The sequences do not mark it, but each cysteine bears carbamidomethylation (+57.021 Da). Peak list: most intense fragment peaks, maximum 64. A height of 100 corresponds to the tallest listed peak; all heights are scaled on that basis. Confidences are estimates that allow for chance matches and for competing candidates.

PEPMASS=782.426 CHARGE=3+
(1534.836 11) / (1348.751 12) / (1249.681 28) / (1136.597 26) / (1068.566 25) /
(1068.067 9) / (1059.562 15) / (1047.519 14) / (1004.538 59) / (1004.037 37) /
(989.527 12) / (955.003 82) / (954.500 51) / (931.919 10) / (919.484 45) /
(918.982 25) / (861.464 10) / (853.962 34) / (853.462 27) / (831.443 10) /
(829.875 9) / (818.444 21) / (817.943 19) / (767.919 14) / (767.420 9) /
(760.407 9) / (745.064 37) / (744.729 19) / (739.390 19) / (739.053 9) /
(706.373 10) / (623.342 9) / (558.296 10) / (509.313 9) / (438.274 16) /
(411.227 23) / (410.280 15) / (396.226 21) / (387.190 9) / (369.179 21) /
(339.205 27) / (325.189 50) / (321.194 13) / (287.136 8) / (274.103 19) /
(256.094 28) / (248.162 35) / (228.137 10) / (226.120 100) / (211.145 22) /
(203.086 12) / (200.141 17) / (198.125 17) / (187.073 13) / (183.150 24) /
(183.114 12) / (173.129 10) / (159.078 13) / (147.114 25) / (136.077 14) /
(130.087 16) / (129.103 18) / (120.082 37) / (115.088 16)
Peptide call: LPQVAMATGQVLFQRFFYTK
Chance of being right: 0.99
Modifications: none | Formula: C111H169N27O27S | Calculated monoisotopic mass: 2344.2402 Da | Bonds covered: 17 of 19 | Source protein: Cyclin-L2 (CCNL2, Q96S94) | Protein positions: 94-113 | Species: Homo sapiens | Neutral mass: 2344.256 Da | Stretches of unproven order: G9-Q10, R15-F16
Explained peaks: 120.08 = imm F, 129.10 = y1-H2O, 130.09 = y1-NH3, 136.08 = imm Y, 147.11 = y1, 183.15 = a2, 211.15 = b2, 248.16 = y2, 287.14 = int(TGQ), 321.19 = b3-H2O, 325.19 = int(PQV), 339.21 = b3, 396.23 = int(PQVA), 410.28 = a4, 411.23 = y3, 438.27 = b4, 509.31 = b5, 558.30 = y4, 744.73 = y19+++, 745.06 = y19+++ isotope, 767.42 = y12++, 767.92 = y12++ isotope, 817.94 = y13++, 818.44 = y13++ isotope, 853.46 = y14++, 853.96 = y14++ isotope, 861.46 = y6, 918.98 = y15++, 919.48 = y15++ isotope, 954.50 = y16++, 955.00 = y16++ isotope, 989.53 = y7, 1004.04 = y17++, 1004.54 = y17++ isotope, 1059.56 = y18-NH3++, 1068.07 = y18++, 1136.60 = y8, 1249.68 = y9, 1348.75 = y10

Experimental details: The sample material stems from Homo sapiens. enzyme=trypsin. Method used for fragmentation: HCD.